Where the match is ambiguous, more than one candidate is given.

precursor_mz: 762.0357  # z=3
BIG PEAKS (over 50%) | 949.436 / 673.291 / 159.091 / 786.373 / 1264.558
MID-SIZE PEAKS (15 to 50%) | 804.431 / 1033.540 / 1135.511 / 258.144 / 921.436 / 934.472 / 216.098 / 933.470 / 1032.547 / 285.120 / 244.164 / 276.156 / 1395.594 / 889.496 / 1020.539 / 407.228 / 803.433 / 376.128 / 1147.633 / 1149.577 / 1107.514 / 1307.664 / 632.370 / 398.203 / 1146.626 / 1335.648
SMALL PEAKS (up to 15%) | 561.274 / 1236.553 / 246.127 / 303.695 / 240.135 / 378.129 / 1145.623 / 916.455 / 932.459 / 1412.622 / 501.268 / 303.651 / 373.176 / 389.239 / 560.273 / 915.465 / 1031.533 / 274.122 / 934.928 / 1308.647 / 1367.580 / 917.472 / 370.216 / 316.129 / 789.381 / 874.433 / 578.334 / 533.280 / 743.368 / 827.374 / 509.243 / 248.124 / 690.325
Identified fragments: 159.091 imm W | 258.144 y2-H2O | 276.156 y2 | 316.129 internal WE | 389.239 y3 | 632.370 y6 | 673.291 b6 | 786.373 b7 | 889.496 y8 | 921.436 a8 | 949.436 b8 | 1020.539 y9 | 1107.514 a9 | 1135.511 b9 | 1149.577 y10 | 1264.558 b10 | 1335.648 y11 | 1395.594 b11
Peptide candidates:
  TREGNDLYWEMKESGVIEK (prob. 99%)
Modified residues: none
Precursor error: +0.5 ppm
Share of listed intensity explained: 48%
Measured neutral mass: 2283.085 Da

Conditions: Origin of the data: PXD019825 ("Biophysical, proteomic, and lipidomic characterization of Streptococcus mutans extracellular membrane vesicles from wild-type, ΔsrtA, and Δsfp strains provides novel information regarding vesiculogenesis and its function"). Biological source: Streptococcus mutans serotype C. Sample details: material: cytoplasmic membrane; medium: Terleckyj defined medium; genotype: wild type. Proteolytic enzyme: trypsin. The measurements were made on Q Exactive HF.